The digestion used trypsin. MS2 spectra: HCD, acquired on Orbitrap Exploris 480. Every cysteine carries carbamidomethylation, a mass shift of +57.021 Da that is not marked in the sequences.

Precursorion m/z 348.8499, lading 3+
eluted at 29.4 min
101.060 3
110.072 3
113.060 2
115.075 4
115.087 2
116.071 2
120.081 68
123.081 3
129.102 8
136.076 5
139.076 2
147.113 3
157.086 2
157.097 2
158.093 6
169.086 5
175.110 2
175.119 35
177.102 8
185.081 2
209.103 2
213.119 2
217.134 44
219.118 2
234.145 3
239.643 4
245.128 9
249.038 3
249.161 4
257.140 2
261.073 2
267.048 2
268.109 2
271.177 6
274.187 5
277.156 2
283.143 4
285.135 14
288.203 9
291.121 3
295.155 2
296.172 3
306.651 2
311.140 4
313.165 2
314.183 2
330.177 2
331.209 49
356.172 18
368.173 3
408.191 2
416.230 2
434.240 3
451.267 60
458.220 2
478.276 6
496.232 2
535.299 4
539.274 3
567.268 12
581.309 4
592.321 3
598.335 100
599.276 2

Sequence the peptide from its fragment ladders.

From precursor m/z 348.8499 and charge 3+, the neutral mass comes to 1043.528 Da.

y series | from C-terminus | start H2O + H+ (19.018):
y1 175.119: +156.101 = R
y2 274.187: +99.068 = V
y3 331.209: +57.022 = G
y4 478.276: +147.067 = F
y5 535.299: +57.023 = G
y6 592.321: +57.022 = G
Difference between MH+ and the last y ion: 452.21 = a stretch that the mass alone does not identify

b series, N-terminal residue first, counted from a proton (1.007):
b2 285.135: +284.128 = a gap, perhaps F + H
b3 356.172: +71.037 = A
b? 567.268: +211.096 = a gap, perhaps N + P

From b 356.172, y 592.321 and the neutral mass: 97.05 = P

Partial sequence: {284.128}APGGFGVR.

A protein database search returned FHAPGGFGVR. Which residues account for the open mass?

284.128 = FH (calculated 284.127)
Peptide mass: 1043.530 Da (calculated).

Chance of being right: 99%
Marked peaks: 110.072 (Imm-H); 120.081 (Imm-F); 158.093 (y1-NH3); 175.119 (y1); 239.643 (y4^2+); 257.140 (a2); 274.187 (y2); 285.135 (b2); 314.183 (y3-NH3); 331.209 (y3); 356.172 (b3); 478.276 (y4); 535.299 (y5); 539.274 (a6); 567.268 (b6); 592.321 (y6)